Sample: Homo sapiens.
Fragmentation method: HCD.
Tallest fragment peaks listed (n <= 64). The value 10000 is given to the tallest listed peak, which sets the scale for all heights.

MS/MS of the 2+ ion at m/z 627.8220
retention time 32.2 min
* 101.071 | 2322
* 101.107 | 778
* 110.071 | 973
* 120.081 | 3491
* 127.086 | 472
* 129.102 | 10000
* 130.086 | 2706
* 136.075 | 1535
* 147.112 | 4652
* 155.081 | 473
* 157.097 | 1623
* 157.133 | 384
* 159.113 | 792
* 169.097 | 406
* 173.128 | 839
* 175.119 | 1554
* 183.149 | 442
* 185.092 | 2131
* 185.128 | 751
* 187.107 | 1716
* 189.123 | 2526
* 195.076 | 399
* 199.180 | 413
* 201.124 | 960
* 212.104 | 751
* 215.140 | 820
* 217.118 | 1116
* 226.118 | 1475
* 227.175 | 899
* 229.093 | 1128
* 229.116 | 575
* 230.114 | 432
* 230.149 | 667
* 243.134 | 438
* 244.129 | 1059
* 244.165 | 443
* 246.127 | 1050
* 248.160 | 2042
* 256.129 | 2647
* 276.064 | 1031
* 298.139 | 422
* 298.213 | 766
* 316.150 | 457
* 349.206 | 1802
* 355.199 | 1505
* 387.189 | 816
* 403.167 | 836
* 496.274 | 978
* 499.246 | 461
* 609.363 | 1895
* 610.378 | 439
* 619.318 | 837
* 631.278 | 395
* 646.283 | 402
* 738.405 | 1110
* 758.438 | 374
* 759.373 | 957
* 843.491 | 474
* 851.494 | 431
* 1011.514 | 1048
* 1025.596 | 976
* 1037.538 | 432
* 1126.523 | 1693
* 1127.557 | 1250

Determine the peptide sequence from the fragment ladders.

The neutral mass calculated from the precursor m/z 627.8220 and charge 2+ is 1253.629 Da.

y series, C-terminal residue first, counted from water plus a proton (19.018):
y1 147.112: +128.094 = K
y2 248.160: +101.048 = T
y3 349.206: +101.046 = T
y4 496.274: +147.068 = F
y5 609.363: +113.089 = L/I
y6 738.405: +129.042 = E
y7 851.494: +113.089 = L/I
y8 1011.514: +160.020 = C(+57.02)
y9 1126.523: +115.009 = D
From: last y ion; to: whole peptide (MH+); difference: 128.11 = K

With a proton (1.007) as the starting point, the b ladder from the N-terminus reads:
b2 244.129: +243.122 = possibly D + K, or R + S (order not shown)
b? 646.283: +402.154 = a gap, not read here
b? 759.373: +113.090 = L/I

KDC(+57.02)IELFTTK is the matched peptide, and its calculated mass is 1253.633 Da. The ladders do not distinguish L from I.

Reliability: 99%
Annotation: a1 = 101.107; Imm-F = 120.081; y1-H2O = 129.102; y1-NH3 = 130.086; y1 = 147.112; b2-H2O = 226.118; y2-H2O = 230.149; b2 = 244.129; y2 = 248.160; y3 = 349.206; y4 = 496.274; y5 = 609.363; parent-NH3++ = 619.318; b5 = 646.283; y6 = 738.405; b6 = 759.373; y7 = 851.494; y8 = 1011.514; y9 = 1126.523